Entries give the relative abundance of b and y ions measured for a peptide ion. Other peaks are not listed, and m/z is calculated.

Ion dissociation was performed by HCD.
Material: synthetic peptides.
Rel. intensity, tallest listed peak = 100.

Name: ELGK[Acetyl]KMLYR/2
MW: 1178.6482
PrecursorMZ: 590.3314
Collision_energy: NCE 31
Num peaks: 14
175.119 34 y1
243.134 10 b2
338.182 26 y2
355.705 4 y5++
440.757 19 y6++
451.266 37 y3
469.268 88 y7++
525.810 55 y8++
582.307 79 y4
710.402 100 y5
729.396 4 b6
842.480 3 b7
880.507 19 y6
937.529 95 y7

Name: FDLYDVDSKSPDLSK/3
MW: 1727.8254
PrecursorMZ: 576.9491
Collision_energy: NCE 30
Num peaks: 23
147.113 12 y1
234.145 22 y2
263.103 70 b2
347.229 19 y3
376.187 12 b3
387.721 2 y7++
431.237 19 y8++
462.256 2 y4
488.751 12 y9++
538.285 29 y10++
559.309 27 y5
595.799 57 y11++
646.341 40 y6
654.277 2 b5
677.330 100 y12++
733.872 86 y13++
774.436 9 y7
791.386 62 y14++
861.468 22 y8
976.495 35 y9
1075.563 11 y10
1190.590 18 y11
1353.653 4 y12

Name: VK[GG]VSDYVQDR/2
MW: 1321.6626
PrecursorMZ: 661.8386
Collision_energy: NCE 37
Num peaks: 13
175.119 27 y1
290.146 5 y2
342.214 17 b2
418.204 9 y3
441.282 7 b3
517.273 8 y4
612.304 2 y9++
680.336 50 y5
795.363 14 y6
806.404 1 b6
882.395 84 y7
981.464 100 y8
1223.601 5 y9

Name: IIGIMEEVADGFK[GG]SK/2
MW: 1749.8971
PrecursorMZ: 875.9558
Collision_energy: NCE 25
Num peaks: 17
227.175 19 b2
234.145 16 y2
284.197 48 b3
397.281 23 b4
476.283 13 y3
528.321 10 b5
680.373 42 y5
762.872 53 y13++
795.400 48 y6
819.414 29 y14++
866.437 100 y7
885.475 21 b8
965.505 43 y8
1094.548 39 y9
1223.590 58 y10
1354.631 83 y11
1524.736 31 y13

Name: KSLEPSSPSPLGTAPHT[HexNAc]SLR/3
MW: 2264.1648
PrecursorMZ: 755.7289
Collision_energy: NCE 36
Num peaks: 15
175.119 27 y1
216.134 9 b2
329.218 17 b3
375.235 22 y3
458.261 93 b4
505.761 8 b10++
555.314 6 b5
642.346 6 b6
729.378 68 b7
793.912 20 b16++
913.463 100 b9
1123.599 34 b11
1180.621 8 b12
1281.668 10 b13
1352.706 19 b14

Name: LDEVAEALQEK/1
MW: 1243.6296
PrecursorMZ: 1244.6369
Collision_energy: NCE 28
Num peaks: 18
229.118 8 b2
276.155 10 y2
358.161 23 b3
404.214 52 y3
457.229 23 b4
517.298 89 y4
528.266 23 b5
588.335 100 y5
657.309 37 b6
717.378 50 y6
728.346 100 b7
788.415 50 y7
841.430 49 b8
887.483 16 y8
969.489 20 b9
1016.526 35 y9
1098.531 24 b10
1131.553 3 y10

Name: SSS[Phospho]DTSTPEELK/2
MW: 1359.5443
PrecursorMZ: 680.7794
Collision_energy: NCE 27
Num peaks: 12
147.113 18 y1
175.071 11 b2
260.197 21 y2
389.239 9 y3
457.097 6 b4
558.144 8 b5
615.335 100 y5
716.383 35 y6
803.415 51 y7
904.462 28 y8
1019.489 20 y9
1186.488 9 y10

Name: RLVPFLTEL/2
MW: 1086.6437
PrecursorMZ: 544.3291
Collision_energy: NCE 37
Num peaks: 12
132.102 24 y1
233.660 8 b4++
261.145 3 y2
270.192 5 b2
362.192 3 y3
369.261 55 b3
414.261 3 b7++
466.314 2 b4
613.382 100 b5
726.466 41 b6
827.514 15 b7
956.556 14 b8

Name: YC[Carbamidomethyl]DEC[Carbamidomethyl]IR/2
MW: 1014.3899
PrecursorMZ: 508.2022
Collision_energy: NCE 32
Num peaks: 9
175.119 14 y1
288.203 5 y2
324.101 12 b2
426.671 13 y6++
439.128 3 b3
448.234 14 y3
577.276 30 y4
692.303 100 y5
852.334 67 y6

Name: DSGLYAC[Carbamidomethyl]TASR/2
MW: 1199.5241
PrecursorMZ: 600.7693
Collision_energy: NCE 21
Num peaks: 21
175.119 2 y1
203.066 5 b2
260.088 27 b3
262.151 6 y2
333.188 4 y3
373.172 41 b4
414.687 9 y7++
434.236 7 y4
471.229 5 y8++
499.740 11 y9++
536.235 20 b5
543.256 3 y10++
594.266 31 y5
607.272 10 b6
665.304 67 y6
767.303 2 b7
828.367 100 y7
868.351 1 b8
939.388 1 b9
941.451 4 y8
998.472 8 y9

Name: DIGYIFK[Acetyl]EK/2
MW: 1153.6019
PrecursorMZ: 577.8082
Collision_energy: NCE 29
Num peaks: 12
147.113 1 y1
229.118 28 b2
276.155 3 y2
286.140 20 b3
353.710 2 y5++
446.261 12 y3
449.203 7 b4
562.287 1 b5
593.329 36 y4
706.413 38 y5
869.477 12 y6
926.498 100 y7

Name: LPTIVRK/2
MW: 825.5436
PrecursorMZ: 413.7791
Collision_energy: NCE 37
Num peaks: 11
147.113 3 y1
211.144 6 b2
303.214 4 y2
308.711 2 y5++
312.192 5 b3
340.726 1 b6++
357.237 29 y6++
402.282 19 y3
515.366 43 y4
616.414 100 y5
713.467 25 y6

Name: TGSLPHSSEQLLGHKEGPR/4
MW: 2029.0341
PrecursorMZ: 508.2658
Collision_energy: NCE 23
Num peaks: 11
159.076 24 b2
246.108 8 b3
297.156 4 b6++
447.251 4 y8++
525.606 8 y14+++
557.957 68 y15+++
595.652 12 y16+++
624.662 100 y17+++
643.669 100 y18+++
719.376 16 y13++
836.432 8 y15++